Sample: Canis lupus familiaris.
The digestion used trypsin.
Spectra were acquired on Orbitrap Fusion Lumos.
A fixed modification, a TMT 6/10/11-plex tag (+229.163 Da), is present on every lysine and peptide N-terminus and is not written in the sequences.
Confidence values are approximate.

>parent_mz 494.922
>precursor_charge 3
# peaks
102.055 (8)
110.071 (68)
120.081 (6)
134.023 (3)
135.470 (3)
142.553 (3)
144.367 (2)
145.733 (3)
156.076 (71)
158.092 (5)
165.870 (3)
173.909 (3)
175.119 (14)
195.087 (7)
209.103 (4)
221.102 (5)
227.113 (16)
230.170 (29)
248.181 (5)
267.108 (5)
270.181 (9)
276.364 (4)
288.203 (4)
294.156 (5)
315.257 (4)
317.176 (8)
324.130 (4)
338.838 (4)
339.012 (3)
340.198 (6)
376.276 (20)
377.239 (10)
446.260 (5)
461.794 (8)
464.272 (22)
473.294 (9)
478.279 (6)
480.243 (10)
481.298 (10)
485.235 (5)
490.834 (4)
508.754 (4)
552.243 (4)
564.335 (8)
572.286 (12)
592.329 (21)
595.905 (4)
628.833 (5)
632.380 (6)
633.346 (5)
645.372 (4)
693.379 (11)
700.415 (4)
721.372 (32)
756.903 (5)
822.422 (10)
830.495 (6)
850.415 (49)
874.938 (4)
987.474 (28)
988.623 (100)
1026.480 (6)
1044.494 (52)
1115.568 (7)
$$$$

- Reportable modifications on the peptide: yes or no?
  Modifications to report: none.

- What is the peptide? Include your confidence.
  FSQEEHGVLAH - very strong, 99%

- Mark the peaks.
  102.055 Imm-E | 110.071 Imm-H | 120.081 Imm-F | 156.076 y_1+ | 195.087 HG internal | 209.103 y_2-H2O+ | 227.113 y_2+ | 230.170 tag ion | 267.108 EH internal | 270.181 GVL internal | 294.156 HGV internal | 317.176 y_6++ | 324.130 EHG internal | 340.198 y_3+ | 377.239 b_1+ | 446.260 b_2-H2O+ | 464.272 b_2+ | 485.235 b_6-H2O++ | 564.335 a_3+ | 572.286 b_8++ | 592.329 b_3+ | 628.833 b_9++ | 633.346 y_6+ | 693.379 a_4+ | 721.372 b_4+ | 822.422 a_5+ | 850.415 b_5+ | 987.474 b_6+ | 1026.480 b_7-H2O+ | 1044.494 b_7+

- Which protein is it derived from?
  Transmembrane protease serine (LOC482176, A0A8P0N5S4), residues 107 to 117 (shared; other genes: 4).